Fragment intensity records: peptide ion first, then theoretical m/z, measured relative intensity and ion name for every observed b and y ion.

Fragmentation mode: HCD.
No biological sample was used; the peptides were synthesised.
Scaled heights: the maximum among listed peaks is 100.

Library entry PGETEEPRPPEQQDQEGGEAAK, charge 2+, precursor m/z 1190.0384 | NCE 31
532.273 : 100 "y6"
643.257 : 100 "b6"
1590.703 : 96 "b14"
789.374 : 83 "y8"
868.914 : 80 "y16^2"
896.411 : 73 "b8"
289.187 : 72 "y3"
1081.467 : 63 "b20^2"
1736.820 : 60 "y16"
1483.666 : 53 "y14"
1045.948 : 52 "b19^2"
1116.986 : 52 "b21^2"
284.124 : 44 "b3"
1048.480 : 43 "y19^2"
1032.459 : 35 "y10"
514.214 : 29 "b5"
475.251 : 28 "y5"
661.315 : 28 "y7"
1847.804 : 28 "b16"
924.406 : 26 "b16^2"
1219.559 : 26 "b11"
218.150 : 25 "y2"
933.435 : 25 "y17^2"
1160.518 : 22 "y11"
385.172 : 19 "b4"
418.230 : 19 "y4"
904.401 : 19 "y9"
147.113 : 18 "y1"
1141.512 : 17 "y21^2"
1475.676 : 17 "b13"
1347.618 : 15 "b12"
1113.001 : 13 "y20^2"
740.310 : 12 "b7"
795.855 : 12 "b14^2"
155.081 : 9 "b2"
1865.862 : 7 "y17"

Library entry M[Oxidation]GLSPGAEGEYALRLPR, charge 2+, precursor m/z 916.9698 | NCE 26
714.883 : 100 "y13^2"
1074.605 : 51 "y9"
537.806 : 40 "y9^2"
758.399 : 26 "y14^2"
888.541 : 23 "y7"
272.172 : 21 "y2"
1428.759 : 20 "y13"
175.119 : 19 "y1"
318.148 : 19 "b3"
759.334 : 17 "b8"
814.941 : 16 "y15^2"
385.256 : 15 "y3"
843.452 : 14 "y16^2"
405.180 : 13 "b4"
945.398 : 12 "b10"
1561.768 : 11 "b15"
205.064 : 10 "b2"
781.388 : 8 "b15^2"
1203.648 : 8 "y10"
1515.791 : 8 "y14"
1448.684 : 7 "b14"

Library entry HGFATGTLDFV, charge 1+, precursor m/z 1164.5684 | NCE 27
900.421 : 100 "b9"
1047.489 : 56 "b10"
785.394 : 44 "b8"
413.193 : 35 "b4"
672.310 : 34 "b7"
514.241 : 25 "b5"
342.156 : 21 "b3"
571.262 : 19 "b6"
195.088 : 15 "b2"

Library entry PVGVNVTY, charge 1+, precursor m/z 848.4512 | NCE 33
254.150 : 100 "b3"
467.261 : 100 "b5"
566.330 : 79 "b6"
353.218 : 78 "b4"
197.128 : 46 "b2"
283.129 : 23 "y2"
667.377 : 15 "b7"
496.240 : 3 "y4"
751.398 : 3 "y7"
182.081 : 2 "y1"
382.197 : 2 "y3"

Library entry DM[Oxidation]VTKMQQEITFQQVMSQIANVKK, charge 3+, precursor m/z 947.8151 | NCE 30
1018.571 : 100 "y9"
887.531 : 68 "y8"
263.070 : 64 "b2"
1117.640 : 59 "y10"
554.244 : 50 "b9^2"
559.356 : 50 "y5"
661.310 : 36 "b11^2"
147.113 : 32 "y1"
275.208 : 32 "y2"
1107.481 : 32 "b9"
1220.565 : 32 "b10"
362.138 : 27 "b3"
463.186 : 27 "b4"
488.319 : 27 "y4"
862.903 : 27 "b14^2"
1245.698 : 27 "y11"
672.440 : 23 "y6"
722.321 : 18 "b6"
760.916 : 18 "y13^2"
850.380 : 18 "b7"
912.437 : 18 "b15^2"
374.276 : 14 "y3"
610.786 : 14 "b10^2"
800.499 : 14 "y7"
978.438 : 14 "b8"
489.723 : 9 "b8^2"
591.281 : 9 "b5"
623.353 : 9 "y11^2"
798.873 : 9 "b13^2"
1321.613 : 9 "b11"
1373.757 : 9 "y12"
687.382 : 5 "y12^2"